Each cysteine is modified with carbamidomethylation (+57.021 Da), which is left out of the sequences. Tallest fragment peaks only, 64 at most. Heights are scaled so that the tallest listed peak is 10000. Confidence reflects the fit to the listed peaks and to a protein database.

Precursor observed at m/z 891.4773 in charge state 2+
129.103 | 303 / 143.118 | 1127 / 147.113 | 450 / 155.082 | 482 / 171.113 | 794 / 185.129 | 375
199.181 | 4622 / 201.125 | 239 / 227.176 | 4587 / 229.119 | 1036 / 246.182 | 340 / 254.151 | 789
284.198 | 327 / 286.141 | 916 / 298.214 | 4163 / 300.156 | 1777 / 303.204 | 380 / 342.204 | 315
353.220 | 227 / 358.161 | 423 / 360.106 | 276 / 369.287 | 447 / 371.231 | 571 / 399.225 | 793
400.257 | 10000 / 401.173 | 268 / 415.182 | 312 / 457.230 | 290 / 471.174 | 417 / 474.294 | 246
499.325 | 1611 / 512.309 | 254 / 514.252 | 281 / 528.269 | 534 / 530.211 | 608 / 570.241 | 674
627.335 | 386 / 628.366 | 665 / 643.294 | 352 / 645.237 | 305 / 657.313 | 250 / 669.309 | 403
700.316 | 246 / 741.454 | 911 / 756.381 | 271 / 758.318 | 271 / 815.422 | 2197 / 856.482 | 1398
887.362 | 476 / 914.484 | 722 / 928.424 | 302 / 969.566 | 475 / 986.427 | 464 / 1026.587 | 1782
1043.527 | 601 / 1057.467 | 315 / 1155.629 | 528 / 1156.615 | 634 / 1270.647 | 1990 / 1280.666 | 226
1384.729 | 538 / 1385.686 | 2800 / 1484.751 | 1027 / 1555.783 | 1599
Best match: IIAVDDEGLDLEVPGVK - near certain
Elemental formula: C79H132N18O28
Error: -3.3 ppm
Bond coverage: 15 of 16
Source protein: Ribosome maturation factor RimP (rimP, A0ABY3YY23)
Protein positions: 116-132
Residues whose order the peaks leave open: none
Explained peaks: 400.257: y4 | 199.181: a2 | 227.176: b2 | 298.214: b3 | 1385.686: y13 | 1270.647: y12 | 1026.587: y10 | 300.156: EGL internal | 499.325: y5 | 1555.783: y15 | 856.482: y8 | 143.118: AV-CO internal | 229.119: LD internal | 1484.751: y14 | 286.141: AVD internal | 741.454: y7 | 171.113: AV internal | 399.225: IAVD internal | 254.151: VPG internal | 628.366: y6 | 1155.629: y11 | 155.082: PG internal | 969.566: y9 | 147.113: y1 | 358.161: DLE internal | 627.335: b6 | 303.204: y3 | 185.129: IA internal | 246.182: y2 | 284.198: IAV internal | 342.204: LDL internal | 415.182: DEGL internal | 129.103: y1-H2O | 457.230: DLEV internal | 360.106: DDE internal | 756.381: b7 | 512.309: b5 | 201.125: LD-CO internal | 353.220: VPGV internal

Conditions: The sample material stems from Streptomyces rimosus subsp. rimosus. Recorded for this sample: material: cells. Proteins were digested with trypsin. Instrument for these spectra: Q Exactive HF. Peaks come from MaxQuant's processed lists, in which most multiply charged fragments are given as 1+.